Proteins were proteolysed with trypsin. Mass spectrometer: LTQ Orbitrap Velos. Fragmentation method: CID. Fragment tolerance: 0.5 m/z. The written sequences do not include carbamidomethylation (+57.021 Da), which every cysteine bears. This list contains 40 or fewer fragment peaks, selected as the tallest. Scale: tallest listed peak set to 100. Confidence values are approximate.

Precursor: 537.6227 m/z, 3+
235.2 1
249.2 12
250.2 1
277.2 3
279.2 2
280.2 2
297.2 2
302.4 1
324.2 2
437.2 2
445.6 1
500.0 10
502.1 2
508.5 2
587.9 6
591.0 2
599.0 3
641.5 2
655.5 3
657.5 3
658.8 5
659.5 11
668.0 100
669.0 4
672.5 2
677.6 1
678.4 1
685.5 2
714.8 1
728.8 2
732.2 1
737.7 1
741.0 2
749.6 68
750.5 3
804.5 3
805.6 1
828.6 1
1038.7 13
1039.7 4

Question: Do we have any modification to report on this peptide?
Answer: Yes, the peptide bears a heavy SILAC label on K4 and a heavy SILAC label on K12.

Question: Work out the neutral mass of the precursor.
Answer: The expression (m/z − 1.00728) × 3 evaluates to 1609.846 Da.

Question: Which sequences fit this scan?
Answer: IYCK(+8.01)PHFNQLFK(+8.01)
Reliability: 99%

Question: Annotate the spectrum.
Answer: y10(2+) (668.0) | y11(2+) (749.6) | y8 (1038.7) | a2 (249.2) | y10-NH3(2+) (659.5) | y11(3+) (500.0) | y9(2+) (587.9) | y8 isotope (1039.7) | b10(2+) (655.5) | y6 (804.5) | b2 (277.2) | b9(2+) (599.0) | y5 (657.5) | y6 isotope (805.6)

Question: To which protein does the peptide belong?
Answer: LIM domain and actin-binding protein 1 (Lima1, Q9ERG0), residues 434 to 445.

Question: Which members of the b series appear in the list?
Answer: b2, b9 and b10.